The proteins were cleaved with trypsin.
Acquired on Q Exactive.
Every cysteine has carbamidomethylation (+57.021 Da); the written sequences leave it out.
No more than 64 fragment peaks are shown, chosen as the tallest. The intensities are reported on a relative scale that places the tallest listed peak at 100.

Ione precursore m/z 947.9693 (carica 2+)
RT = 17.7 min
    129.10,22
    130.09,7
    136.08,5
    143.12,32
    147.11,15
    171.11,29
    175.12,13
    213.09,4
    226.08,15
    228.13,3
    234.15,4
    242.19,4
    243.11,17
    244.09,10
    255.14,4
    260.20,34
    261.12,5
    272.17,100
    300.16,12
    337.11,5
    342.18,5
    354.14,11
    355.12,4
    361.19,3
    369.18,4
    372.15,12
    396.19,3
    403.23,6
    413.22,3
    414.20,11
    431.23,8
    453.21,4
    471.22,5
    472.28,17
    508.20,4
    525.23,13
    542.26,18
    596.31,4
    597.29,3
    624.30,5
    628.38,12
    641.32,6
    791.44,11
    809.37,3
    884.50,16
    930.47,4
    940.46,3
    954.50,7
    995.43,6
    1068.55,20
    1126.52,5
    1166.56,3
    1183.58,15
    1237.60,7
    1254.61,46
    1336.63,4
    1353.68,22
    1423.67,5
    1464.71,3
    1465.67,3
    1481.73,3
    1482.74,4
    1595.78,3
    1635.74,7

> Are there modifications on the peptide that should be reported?
Modifications to report: none.

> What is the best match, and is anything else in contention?
AVENQVADNYYRPDLK (confidence 0.99)

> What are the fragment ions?
  147.11 y1+
  260.20 y2+
  472.28 y4+
  628.38 y5+
  791.44 y6+
  954.50 y7+
  1068.55 y8+
  1183.58 y9+
  1254.61 y10+
  1353.68 y11+
  1481.73 y12+
  1595.78 y13+
  171.11 b2+
  300.16 b3+
  414.20 b4+
  542.26 b5+
  641.32 b6+
  1423.67 b12+
  1635.74 b14+
  129.10 y1-H2O+
  130.09 y1-NH3+
  242.19 y2-H2O+
  1237.60 y10-NH3+
  1464.71 y12-NH3+
  396.19 b4-H2O+
  525.23 b5-NH3+
  624.30 b6-NH3+
  143.12 a2+
  213.09 int PD
  226.08 int EN-H2O
  228.13 int QV
  243.11 int NQ
  244.09 int EN
  342.18 int NQV
  354.14 int ENQ-H2O
  372.15 int ENQ
  413.22 int NQVA
  471.22 int VENQ
  136.08 imm Y
  1482.74 y12+ 13C

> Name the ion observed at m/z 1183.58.
Ion: y9+. m/z: 1183.58. Corresponds to the last 9 residues (DNYYRPDLK), charge 1+.

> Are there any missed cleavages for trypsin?
None.

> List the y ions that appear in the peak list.
y1, y2, y4, y5, y6, y7, y8, y9, y10, y11, y12 and y13.

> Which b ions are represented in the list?
b2, b3, b4, b5, b6, b12 and b14.